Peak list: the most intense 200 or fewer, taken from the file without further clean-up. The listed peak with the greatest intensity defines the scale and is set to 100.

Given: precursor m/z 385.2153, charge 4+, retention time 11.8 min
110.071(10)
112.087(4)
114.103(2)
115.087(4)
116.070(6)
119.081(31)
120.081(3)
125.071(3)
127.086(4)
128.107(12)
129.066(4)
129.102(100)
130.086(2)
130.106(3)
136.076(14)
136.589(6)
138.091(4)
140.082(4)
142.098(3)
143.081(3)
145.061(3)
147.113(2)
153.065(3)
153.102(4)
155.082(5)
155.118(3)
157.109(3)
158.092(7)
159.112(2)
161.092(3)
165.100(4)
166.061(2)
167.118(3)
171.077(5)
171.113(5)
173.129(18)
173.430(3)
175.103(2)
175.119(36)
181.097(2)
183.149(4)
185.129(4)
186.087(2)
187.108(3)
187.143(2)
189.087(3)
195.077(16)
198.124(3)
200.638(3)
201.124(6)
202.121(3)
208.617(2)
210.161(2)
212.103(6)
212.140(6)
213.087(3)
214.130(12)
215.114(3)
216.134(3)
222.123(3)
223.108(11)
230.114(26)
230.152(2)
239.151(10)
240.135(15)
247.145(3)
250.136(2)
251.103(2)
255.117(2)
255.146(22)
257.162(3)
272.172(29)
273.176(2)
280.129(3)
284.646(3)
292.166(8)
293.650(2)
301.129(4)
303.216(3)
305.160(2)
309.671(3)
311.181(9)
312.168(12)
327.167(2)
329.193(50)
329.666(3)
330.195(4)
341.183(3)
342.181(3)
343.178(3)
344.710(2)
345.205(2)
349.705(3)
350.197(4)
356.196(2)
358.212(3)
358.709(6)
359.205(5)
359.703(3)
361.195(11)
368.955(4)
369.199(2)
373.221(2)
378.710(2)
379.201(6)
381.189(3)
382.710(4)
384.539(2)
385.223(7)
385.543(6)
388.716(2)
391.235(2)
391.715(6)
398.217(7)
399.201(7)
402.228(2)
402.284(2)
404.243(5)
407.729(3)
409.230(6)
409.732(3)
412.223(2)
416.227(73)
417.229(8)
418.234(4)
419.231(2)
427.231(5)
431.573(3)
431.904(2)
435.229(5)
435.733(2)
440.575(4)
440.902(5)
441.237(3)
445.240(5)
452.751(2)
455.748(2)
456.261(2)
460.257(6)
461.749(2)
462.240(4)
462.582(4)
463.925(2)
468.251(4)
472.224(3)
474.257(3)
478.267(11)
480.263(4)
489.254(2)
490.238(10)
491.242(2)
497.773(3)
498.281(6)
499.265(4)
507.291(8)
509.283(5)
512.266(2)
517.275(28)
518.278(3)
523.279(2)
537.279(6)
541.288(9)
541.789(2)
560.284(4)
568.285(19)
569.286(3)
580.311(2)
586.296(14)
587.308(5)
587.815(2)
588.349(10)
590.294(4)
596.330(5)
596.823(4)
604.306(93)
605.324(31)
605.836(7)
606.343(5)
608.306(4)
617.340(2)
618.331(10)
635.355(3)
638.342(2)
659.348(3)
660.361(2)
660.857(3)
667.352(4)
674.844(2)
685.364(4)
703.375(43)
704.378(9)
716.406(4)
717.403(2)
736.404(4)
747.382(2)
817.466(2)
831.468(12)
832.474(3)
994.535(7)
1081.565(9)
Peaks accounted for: immonium R-NH3 112.087, GP-CO internal 127.086, immonium Y 136.076, y2++ 136.589, SG internal 145.061, GP internal 155.082, y1-H2O 157.109, y1-NH3 158.092, VS-CO internal 159.112, ST-CO internal 161.092, y3++ 165.100, ST-H2O internal 171.077, a2 173.129, y1 175.119, VS internal 187.108, ST internal 189.087, KS-H2O internal 198.124, b2 201.124, TQ-CO internal 202.121, y4++ 208.617, TQ-H2O internal 212.103, KS internal 216.134, SY-CO internal 223.108, TQ internal 230.114, y5-H2O++ 250.136, SY internal 251.103, y2-NH3 255.146, QK internal 257.162, y2 272.172, y2 M+1 273.176, YK internal 292.166, y6-H2O++ 293.650, y3-H2O 311.181, y3-NH3 312.168, y3 329.193, y3 M+1 330.195, TQK internal 358.212, y10+++ 361.195, KSY internal 379.201, YKV internal 391.235, y4-H2O 398.217, y4-NH3 399.201, y8-NH3++ 407.729, b7-H2O++ 409.230, b7-H2O++ M+1 409.732, y4 416.227, y4 M+1 417.229, y4 M+2 418.234, TQKS internal 445.240, SYKV internal 478.267, y13+++ 480.263, y9-NH3++ 489.254, y9++ 497.773, y5-H2O 499.265, KSYK internal 507.291, y5 517.275, y5 M+1 518.278, y10++ 541.288, y10++ M+1 541.789, y6-H2O 586.296, b11-H2O++ 596.330, b11-NH3++ 596.823, y6 604.306, b11++ 605.324, y12-H2O++ 660.361, y12-NH3++ 660.857, y7-H2O 685.364, y7 703.375, y7 M+1 704.378, b7-H2O 817.466, y8 831.468, y8 M+1 832.474, y9 994.535, y10 1081.565
ID: VTQKSYKVSTSGPR, very strong
Mass error: +4.0 ppm; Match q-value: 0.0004; Taxon: Homo sapiens; Precursor neutral mass: 1536.832 Da; Stretches of unproven order: Q3-K4

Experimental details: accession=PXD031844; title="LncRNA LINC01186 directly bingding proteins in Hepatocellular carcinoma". This one is from Homo sapiens. The sample: strain: HepG2; material: cell lysate; extract: RNA pulldown, in-gel tryptic digest. Digestion enzyme: trypsin. Fragmentation by HCD; spectra measured on Orbitrap Fusion.